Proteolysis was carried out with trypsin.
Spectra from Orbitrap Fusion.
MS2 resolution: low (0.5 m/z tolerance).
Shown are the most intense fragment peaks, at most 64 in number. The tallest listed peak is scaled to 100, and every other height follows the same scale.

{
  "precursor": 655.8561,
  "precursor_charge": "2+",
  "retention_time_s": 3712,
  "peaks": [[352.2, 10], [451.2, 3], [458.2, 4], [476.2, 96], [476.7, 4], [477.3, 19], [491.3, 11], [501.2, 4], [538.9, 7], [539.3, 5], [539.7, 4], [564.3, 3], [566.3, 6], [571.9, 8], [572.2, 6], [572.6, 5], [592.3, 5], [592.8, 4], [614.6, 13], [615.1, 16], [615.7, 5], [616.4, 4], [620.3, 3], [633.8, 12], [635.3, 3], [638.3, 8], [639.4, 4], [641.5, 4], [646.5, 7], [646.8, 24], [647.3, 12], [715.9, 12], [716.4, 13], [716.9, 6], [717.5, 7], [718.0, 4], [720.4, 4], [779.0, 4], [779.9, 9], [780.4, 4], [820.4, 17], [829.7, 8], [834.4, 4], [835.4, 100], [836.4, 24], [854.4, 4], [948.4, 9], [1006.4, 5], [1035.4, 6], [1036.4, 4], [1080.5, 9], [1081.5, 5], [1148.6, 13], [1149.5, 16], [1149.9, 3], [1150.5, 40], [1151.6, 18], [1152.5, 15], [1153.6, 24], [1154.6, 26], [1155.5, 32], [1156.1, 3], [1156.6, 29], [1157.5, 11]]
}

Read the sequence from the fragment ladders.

Precursor neutral mass is 1309.698 Da (m/z 655.8561, charge state 2+).

Series: b; read from: N-terminus; start: a proton (1.007):
b1 491.3: +490.3 = W with the terminal +304.21
b2 592.3: +101.0 = T
b3 720.4: +128.1 = Q
b4 835.4: +115.0 = D
b5 948.4: +113.0 = L/I
b6 1035.4: +87.0 = S
Beyond the last b ion, up to the whole peptide (MH+, less water): 257.3 = perhaps A + W, or C(+57.02) + P, or E + Q, or R + T (order unknown)

Partial sequence: (+304.21)-WTQDLS[257.3 Da]. L stands for leucine or isoleucine, which have the same mass.

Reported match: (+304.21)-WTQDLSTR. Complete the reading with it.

TR weighs 257.149, for the gap of 257.3.
The whole peptide comes to 1309.695 Da, against 1309.698 measured.

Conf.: very high, 99%
Assignments: 835.4 -> b4, 476.2 -> y4, 646.8 -> precursor-H2O(2+), 836.4 -> b4+i, 820.4 -> y7, 491.3 -> b1, 948.4 -> b5, 1035.4 -> b6, 592.3 -> b2, 1036.4 -> b6+i, 720.4 -> b3, 458.2 -> y4-H2O, 564.3 -> a2